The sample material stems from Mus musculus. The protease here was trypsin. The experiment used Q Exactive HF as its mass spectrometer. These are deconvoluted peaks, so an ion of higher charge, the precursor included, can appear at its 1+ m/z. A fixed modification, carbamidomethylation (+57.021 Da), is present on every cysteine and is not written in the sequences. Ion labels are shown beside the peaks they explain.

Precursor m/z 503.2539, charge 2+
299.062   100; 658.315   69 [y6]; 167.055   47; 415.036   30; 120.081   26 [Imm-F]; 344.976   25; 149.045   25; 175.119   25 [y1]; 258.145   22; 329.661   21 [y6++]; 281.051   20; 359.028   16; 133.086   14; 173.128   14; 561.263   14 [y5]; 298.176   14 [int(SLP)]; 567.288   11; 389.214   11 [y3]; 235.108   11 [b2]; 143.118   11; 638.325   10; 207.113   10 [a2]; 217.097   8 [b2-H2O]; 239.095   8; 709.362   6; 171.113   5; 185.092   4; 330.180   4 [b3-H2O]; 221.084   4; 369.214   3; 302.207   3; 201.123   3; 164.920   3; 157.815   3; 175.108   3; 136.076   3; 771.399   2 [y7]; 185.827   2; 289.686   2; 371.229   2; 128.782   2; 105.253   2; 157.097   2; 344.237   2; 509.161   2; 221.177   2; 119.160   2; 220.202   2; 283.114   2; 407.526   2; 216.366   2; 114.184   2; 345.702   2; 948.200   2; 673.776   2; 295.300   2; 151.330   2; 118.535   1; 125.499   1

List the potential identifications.
FSLPGDVDR, probability 0.99